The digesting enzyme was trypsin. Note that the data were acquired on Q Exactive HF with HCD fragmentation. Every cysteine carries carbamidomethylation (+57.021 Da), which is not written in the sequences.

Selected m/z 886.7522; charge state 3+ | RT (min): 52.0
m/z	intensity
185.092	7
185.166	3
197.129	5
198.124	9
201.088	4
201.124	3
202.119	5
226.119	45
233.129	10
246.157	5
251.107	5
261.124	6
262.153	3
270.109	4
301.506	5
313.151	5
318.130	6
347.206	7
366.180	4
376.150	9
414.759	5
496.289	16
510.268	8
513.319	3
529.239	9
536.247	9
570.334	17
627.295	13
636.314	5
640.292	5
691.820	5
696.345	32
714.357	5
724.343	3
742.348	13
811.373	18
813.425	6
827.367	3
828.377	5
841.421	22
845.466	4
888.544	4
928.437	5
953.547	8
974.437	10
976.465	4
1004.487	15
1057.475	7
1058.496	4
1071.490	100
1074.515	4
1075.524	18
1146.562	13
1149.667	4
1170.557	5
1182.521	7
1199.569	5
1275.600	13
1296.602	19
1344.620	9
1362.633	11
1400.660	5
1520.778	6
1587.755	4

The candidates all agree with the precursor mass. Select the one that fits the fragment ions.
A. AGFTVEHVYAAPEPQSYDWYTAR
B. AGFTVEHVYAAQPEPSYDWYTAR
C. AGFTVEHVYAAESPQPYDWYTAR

It is C, AGFTVEHVYAAESPQPYDWYTAR. Matched b and y fragment ions: 11 for A, 11 for B and 17 for C.

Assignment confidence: secure, 99%
Assignments: 1071.49 (y_8), 226.12 (PQ internal), 696.35 (y_5), 841.42 (b_8), 1296.60 (y_10), 811.37 (y_6), 1075.52 (b_10), 1004.49 (b_9), 1146.56 (b_11), 742.35 (b_7), 1275.60 (b_12), 1362.63 (b_13), 974.44 (y_7), 233.13 (PY-CO internal), 198.12 (PQ-CO internal), 536.25 (y_8 2+), 376.15 (PYD internal), 1344.62 (b_13-H2O), 529.24 (EHVY internal), 510.27 (y_4), 1182.52 (y_9-NH3), 185.09 (SP internal), 347.21 (y_3), 813.43 (a_8), 261.12 (PY internal), 313.15 (SPQ internal), 640.29 (y_10-NH3 2+), 246.16 (y_2), 714.36 (a_7), 201.09 (AE internal), 1587.76 (b_15), 366.18 (VEH internal), 201.12 (TV internal), 724.34 (b_7-H2O)